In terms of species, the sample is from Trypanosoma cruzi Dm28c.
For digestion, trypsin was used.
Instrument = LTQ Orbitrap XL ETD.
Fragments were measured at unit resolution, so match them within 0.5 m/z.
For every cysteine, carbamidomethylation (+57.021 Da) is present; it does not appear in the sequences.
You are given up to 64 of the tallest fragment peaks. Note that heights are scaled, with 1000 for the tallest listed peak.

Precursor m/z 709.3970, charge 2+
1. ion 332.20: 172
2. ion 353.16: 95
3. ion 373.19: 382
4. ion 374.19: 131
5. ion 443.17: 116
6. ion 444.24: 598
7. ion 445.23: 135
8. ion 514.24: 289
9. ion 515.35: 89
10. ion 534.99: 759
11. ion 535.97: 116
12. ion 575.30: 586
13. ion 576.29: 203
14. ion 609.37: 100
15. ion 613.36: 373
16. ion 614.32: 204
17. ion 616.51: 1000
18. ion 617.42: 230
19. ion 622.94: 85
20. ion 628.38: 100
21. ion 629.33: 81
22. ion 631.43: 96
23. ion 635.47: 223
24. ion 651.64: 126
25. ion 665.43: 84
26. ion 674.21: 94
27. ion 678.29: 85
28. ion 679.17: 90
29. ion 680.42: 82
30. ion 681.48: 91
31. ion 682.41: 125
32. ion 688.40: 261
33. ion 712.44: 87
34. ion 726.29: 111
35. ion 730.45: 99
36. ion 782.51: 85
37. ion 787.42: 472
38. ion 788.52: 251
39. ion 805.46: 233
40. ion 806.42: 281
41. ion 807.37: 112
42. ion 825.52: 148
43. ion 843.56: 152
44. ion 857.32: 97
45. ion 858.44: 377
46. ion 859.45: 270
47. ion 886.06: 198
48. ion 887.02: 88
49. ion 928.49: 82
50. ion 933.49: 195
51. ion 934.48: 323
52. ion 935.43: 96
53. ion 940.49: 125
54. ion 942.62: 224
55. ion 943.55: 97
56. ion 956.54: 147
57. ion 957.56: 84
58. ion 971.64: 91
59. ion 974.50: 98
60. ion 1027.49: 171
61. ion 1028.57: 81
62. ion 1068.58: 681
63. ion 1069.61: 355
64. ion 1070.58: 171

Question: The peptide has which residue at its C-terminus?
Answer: The residue is arginine (R).

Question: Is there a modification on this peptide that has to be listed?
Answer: No, there is none to report.

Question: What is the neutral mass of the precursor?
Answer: 1416.779 Da. Working: subtract the proton mass 1.00728 from the m/z, then multiply by 2.

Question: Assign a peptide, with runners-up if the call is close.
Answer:
1. VSYPIAVIMAPTR, probability 99%

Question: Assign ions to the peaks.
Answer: 616.51: y11++; 534.99: y10++; 1068.58: y10; 444.24: y4; 575.30: y5; 787.42: y7; 373.19: y3; 858.44: y8; 613.36: b6-H2O; 1069.61: y10 13C; 688.40: y6; 788.52: y7 13C; 576.29: y5 13C; 332.20: b3-H2O; 1027.49: b10-H2O; 843.56: b8; 825.52: b8-H2O; 956.54: b9-H2O; 445.23: y4 13C; 374.19: y3 13C; 730.45: b7; 974.50: b9; 971.64: y9; 712.44: b7-H2O; 957.56: b9-H2O 13C; 1028.57: b10-H2O 13C

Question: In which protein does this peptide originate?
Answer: RNA helicase (DED1, V5BCZ2), residues 34 to 46.

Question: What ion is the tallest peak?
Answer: Peak at m/z 616.51, assigned y11++: the last 11 residues (YPIAVIMAPTR), charge 2+.

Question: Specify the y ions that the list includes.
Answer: y3, y4, y5, y6, y7, y8, y9, y10 and y11.